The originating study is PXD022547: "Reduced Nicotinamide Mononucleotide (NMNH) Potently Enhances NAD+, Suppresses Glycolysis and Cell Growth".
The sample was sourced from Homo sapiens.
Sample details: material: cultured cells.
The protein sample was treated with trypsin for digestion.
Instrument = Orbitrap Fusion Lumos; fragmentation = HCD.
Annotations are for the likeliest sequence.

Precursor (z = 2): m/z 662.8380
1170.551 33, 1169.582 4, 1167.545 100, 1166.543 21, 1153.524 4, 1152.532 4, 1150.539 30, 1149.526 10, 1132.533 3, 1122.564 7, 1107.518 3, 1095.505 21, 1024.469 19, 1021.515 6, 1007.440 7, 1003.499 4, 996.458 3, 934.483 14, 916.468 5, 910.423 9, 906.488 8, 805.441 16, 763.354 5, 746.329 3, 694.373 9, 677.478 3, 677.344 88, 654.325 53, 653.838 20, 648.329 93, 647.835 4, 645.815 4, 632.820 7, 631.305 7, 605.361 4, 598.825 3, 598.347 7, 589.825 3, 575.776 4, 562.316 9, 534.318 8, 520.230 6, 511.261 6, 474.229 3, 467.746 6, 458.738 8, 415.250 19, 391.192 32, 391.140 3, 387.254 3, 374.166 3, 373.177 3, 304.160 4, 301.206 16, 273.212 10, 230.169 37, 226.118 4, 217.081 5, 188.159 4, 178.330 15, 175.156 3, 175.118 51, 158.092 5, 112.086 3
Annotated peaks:
175.118,y1 +R
304.160,y2 +E
391.192,y3 +S
520.230,y4 +E
805.441,b5
934.483,b6 +E
467.746,b6^2+
1021.515,b7 +S
511.261,b7^2+
1150.539,b8 +E
575.776,b8^2+
373.177,y3-H2O
374.166,y3-NH3
1122.564,y7-NH3
916.468,b6-H2O
458.738,b6-H2O^2+
1003.499,b7-H2O
1132.533,b8-H2O
158.092,a2
906.488,a6
653.838,prec-H2O^2+
654.325,prec-NH3^2+
112.086,immonium R-NH3
230.169,cleaved tag
Proposed sequence: ANFDK[+229.1629]ESER
Match confidence: probable, 90%
Not ruled out: nothing close
Monoisotopic mass: 1323.6622 Da; Error: -0.6 ppm; Intensity explained: 36%; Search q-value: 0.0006; Protein's organism: Homo sapiens; Order not fixed by the main ion series: A1-K5